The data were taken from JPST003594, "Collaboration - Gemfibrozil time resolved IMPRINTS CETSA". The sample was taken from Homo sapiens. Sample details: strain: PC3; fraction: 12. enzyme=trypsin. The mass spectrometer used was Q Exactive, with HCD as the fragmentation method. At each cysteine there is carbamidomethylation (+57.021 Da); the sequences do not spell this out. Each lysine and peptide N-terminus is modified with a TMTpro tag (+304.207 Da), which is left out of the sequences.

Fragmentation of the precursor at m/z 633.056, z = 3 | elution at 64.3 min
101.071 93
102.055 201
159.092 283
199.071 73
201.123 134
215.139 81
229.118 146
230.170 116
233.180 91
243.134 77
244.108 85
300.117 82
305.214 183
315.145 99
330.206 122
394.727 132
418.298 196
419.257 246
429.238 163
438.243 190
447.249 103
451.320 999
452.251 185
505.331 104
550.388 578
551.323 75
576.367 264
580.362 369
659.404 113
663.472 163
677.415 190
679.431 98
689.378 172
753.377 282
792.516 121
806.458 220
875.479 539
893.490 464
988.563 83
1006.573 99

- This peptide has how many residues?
  Residues: 12.

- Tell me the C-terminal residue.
  Lysine, written K.

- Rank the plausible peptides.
  * LSATESIVEIVK: very strong, 99%

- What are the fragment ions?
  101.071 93 ?
102.055 201 E immonium
159.092 283 ?
199.071 73 ?
201.123 134 int(SI)
215.139 81 int(EI-28)
229.118 146 int(VE)
230.170 116 ?
233.180 91 ?
243.134 77 int(EI)
244.108 85 ?
300.117 82 ?
305.214 183 whole tag
315.145 99 ?
330.206 122 ?
394.727 132 ?
418.298 196 b1
419.257 246 ?
429.238 163 ?
438.243 190 ?
447.249 103 ?
451.320 999 y1
452.251 185 ?
505.331 104 b2
550.388 578 y2
551.323 75 ?
576.367 264 b3
580.362 369 ?
659.404 113 b4-18
663.472 163 y3
677.415 190 b4
679.431 98 ?
689.378 172 ?
753.377 282 ?
792.516 121 y4
806.458 220 b5
875.479 539 b6-18
893.490 464 b6
988.563 83 b7-18
1006.573 99 b7

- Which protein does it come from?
  Eukaryotic translation initiation factor 4 gamma 3 (EIF4G3, O43432), residues 366 to 377.

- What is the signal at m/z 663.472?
  The peak at m/z 663.472 belongs to y3, i.e. the last 3 residues (IVK), charge 1+.